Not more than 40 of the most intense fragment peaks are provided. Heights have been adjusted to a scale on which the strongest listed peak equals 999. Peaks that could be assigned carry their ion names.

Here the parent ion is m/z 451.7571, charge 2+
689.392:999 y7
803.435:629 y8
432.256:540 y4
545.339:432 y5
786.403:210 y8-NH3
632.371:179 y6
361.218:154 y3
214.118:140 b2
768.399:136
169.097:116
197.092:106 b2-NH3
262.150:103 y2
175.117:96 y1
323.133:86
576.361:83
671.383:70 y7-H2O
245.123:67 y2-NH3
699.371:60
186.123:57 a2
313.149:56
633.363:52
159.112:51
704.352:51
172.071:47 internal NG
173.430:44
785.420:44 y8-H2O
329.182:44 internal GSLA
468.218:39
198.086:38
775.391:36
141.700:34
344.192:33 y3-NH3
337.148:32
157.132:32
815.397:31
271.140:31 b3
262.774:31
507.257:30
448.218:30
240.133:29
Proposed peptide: VNGSLAVSR [high]
Chemical formula: C37H67N13O13
Monoisotopic mass: 901.4981 Da
Error: +1.7 ppm
Bonds covered: 8 of 8
Order not shown by the fragments: none

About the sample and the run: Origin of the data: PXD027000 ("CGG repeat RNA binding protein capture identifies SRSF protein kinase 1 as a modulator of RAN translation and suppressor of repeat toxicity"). The sample derives from Homo sapiens. The digestion used trypsin. Mass spectrometer: Orbitrap Fusion. Fragmentation method: HCD.